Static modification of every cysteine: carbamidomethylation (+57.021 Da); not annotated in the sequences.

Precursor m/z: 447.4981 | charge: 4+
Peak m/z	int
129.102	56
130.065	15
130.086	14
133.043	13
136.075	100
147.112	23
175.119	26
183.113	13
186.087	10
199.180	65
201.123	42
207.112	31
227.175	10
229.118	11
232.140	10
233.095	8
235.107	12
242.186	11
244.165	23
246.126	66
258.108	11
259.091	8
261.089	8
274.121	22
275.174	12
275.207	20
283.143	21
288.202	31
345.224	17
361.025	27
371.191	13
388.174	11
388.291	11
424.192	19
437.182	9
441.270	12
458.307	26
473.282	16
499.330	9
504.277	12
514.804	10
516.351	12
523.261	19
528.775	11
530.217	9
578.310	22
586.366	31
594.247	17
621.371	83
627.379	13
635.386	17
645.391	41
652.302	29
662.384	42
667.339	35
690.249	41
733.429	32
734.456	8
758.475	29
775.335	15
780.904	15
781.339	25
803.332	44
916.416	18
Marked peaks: y1-H2O at 129.10; y1-NH3 at 130.09; C(cam) immonium at 133.04; y1 at 147.11; a2 at 199.18; b2 at 227.18; y2 at 275.21; y3 at 388.29; y4 at 516.35; y5-H2O at 627.38; y5 at 645.39; y6 at 758.48; y12^2 at 780.90; b7 at 916.42
What it could be:
1. LIDERECLLEQIKK: 99%
Elemental formula: C77H135N21O25S
Calculated monoisotopic mass: 1785.9659 Da
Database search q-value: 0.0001
Precursor neutral mass: 1785.963 Da
Residues whose order the peaks leave open: D3-C7

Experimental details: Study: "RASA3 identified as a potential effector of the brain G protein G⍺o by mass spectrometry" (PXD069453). Sampled organism(s): Mus musculus. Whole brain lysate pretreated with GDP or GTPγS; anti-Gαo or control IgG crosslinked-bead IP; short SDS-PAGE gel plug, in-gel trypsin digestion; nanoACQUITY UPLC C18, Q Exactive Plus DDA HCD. Experimental condition: material: whole brain lysate immunoprecipitate; treatment: control IgG IP; extract: gel plug in-gel tryptic digest. Digest: trypsin. MS instrument: Q Exactive Plus.